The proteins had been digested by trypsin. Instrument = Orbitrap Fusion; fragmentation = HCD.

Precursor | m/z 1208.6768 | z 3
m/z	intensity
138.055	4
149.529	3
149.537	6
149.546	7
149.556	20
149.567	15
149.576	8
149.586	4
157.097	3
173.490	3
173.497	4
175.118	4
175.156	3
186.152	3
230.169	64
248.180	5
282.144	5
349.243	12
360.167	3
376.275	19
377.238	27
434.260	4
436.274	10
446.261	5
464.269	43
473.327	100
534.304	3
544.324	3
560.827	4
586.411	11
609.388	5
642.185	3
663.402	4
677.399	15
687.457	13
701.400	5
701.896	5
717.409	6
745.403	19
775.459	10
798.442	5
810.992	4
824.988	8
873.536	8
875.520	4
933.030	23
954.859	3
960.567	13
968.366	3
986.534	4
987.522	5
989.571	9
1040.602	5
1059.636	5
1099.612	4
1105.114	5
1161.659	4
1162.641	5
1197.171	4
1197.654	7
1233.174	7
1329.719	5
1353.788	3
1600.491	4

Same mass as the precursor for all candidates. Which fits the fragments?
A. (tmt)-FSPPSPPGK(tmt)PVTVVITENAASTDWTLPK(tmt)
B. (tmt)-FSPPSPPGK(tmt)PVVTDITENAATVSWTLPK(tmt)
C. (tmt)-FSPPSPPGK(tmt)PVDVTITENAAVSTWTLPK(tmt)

B fits best. A count of matched b and y ions gives 13 for A, 17 for B and 15 for C.

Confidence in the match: 0.99
Assignments: 230.169 whole tag; 282.144 internal-SPP; 349.243 a1; 376.275 y1; 377.238 b1; 436.274 a2; 446.261 b2-18; 464.269 b2; 473.327 y2; 586.411 y3; 609.388 internal-PPGK(tmt); 677.399 b9^2+; 687.457 y4; 717.409 b10-17^2+; 745.403 b5; 775.459 b11^2+; 824.988 b12^2+; 873.536 y5; 875.520 b13^2+; 933.030 b14^2+; 960.567 y6; 989.571 b15^2+; 1059.636 y7; 1353.788 b9